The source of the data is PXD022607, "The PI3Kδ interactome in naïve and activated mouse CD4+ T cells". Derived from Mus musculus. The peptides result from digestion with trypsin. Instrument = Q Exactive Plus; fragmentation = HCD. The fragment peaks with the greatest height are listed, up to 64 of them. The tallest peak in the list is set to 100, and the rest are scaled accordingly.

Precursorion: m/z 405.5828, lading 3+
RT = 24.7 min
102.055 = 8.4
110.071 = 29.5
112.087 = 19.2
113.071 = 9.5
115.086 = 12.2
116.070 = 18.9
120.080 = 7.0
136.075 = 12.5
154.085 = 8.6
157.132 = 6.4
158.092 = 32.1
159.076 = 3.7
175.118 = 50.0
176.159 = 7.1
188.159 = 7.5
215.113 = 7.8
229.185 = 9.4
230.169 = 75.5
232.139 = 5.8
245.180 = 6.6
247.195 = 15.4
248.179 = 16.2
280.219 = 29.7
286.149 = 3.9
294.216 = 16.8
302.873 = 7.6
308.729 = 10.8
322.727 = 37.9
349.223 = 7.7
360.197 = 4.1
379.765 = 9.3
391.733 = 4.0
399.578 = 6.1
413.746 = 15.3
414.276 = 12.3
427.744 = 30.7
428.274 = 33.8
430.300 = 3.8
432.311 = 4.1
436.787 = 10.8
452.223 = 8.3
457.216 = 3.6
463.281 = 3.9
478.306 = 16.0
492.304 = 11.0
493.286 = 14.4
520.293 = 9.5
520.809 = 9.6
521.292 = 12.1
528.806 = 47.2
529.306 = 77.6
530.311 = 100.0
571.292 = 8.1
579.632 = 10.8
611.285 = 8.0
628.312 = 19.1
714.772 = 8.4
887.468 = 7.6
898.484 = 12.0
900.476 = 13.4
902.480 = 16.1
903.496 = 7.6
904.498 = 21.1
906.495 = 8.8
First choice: (tmt)-K(tmt)GPNQGR
Confidence: almost certain
Chemical formula: C46[13C]8H93N15[15N]2O14
Intensity explained: 33%
Cleavages seen: 5 of 6
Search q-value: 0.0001
Protein: Transcription initiation factor TFIID subunit 9B (Taf9b, Q6NZA9)
Protein positions: 135-141
Neutral mass: 1213.727 Da
Order not shown by the fragments: P3-N4
Ion assignments: 112.087 is R-NH3 immonium | 158.092 is y1-NH3 | 175.118 is y1 | 215.113 is y2-NH3 | 230.169 is whole tag | 232.139 is y2 | 286.149 is y5²⁺ | 294.216 is b1²⁺ | 322.727 is b2²⁺ | 360.197 is y3 | 399.578 is precursor-H2O³⁺ | 428.274 is b4²⁺ | 457.216 is y4-NH3 | 492.304 is b5²⁺ | 520.809 is b6²⁺ | 571.292 is y5 | 611.285 is y6-NH3 | 628.312 is y6